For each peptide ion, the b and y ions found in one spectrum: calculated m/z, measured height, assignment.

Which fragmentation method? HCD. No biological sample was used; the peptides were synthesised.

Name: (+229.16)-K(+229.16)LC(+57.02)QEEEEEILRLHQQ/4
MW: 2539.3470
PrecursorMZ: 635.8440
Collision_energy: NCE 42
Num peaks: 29
147.08 72 y1
275.14 11 y2
294.22 41 b1++
350.76 44 b2++
389.22 2 y9+++
412.19 15 y3
430.78 56 b3++
494.80 55 b4++
525.28 3 y4
559.33 95 b5++
587.43 21 b1
623.85 100 b6++
672.70 60 b12+++
681.38 13 y5
688.37 81 b7++
700.51 4 b2
710.39 11 b13+++
752.89 57 b8++
756.08 7 b14+++
794.46 22 y6
817.41 73 b9++
873.95 17 b10++
907.55 11 y7
930.49 6 b11++
988.60 3 b4
1008.55 3 b12++
1036.59 6 y8
1165.63 4 y9
1423.72 2 y11

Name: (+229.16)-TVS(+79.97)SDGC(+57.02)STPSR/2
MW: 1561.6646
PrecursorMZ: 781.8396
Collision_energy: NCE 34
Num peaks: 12
175.12 28 y1
331.22 31 b1
359.20 28 y3
430.29 20 b2
460.25 11 y4
547.28 8 y5
707.31 4 y6
764.34 100 y7
799.34 11 b5
879.36 6 y8
966.39 22 y9
1016.40 5 b7

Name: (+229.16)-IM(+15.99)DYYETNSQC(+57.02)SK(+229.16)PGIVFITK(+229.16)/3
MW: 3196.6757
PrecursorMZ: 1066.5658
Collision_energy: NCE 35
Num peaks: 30
343.25 43 b1
376.28 51 y1
477.32 45 y2
490.29 3 b2
590.41 28 y3
605.32 24 b3
730.98 10 y9++
737.48 43 y4
768.38 8 b4
774.50 7 y10++
836.54 30 y5
854.52 10 y11++
918.54 6 y12++
931.44 4 b5
949.63 6 y6
962.06 9 y13++
1006.65 6 y7
1019.08 5 y14++
1048.00 12 b13++
1060.49 11 b6
1069.61 12 y15++
1103.70 100 y8
1125.03 3 b15++
1134.13 3 y16++
1161.53 4 b7
1181.58 6 b16++
1215.66 6 y17++
1297.19 16 y18++
1547.99 4 y10
1708.02 3 y11

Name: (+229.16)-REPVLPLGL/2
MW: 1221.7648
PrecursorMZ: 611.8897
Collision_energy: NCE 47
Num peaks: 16
132.10 36 y1
189.12 34 y2
302.21 18 y3
356.22 100 b4++
386.27 68 b1
399.26 66 y4
412.76 69 b5++
461.29 62 b6++
512.34 4 y5
515.31 39 b2
517.83 6 b7++
546.34 2 b8++
612.37 24 b3
711.44 78 b4
824.52 38 b5
921.57 2 b6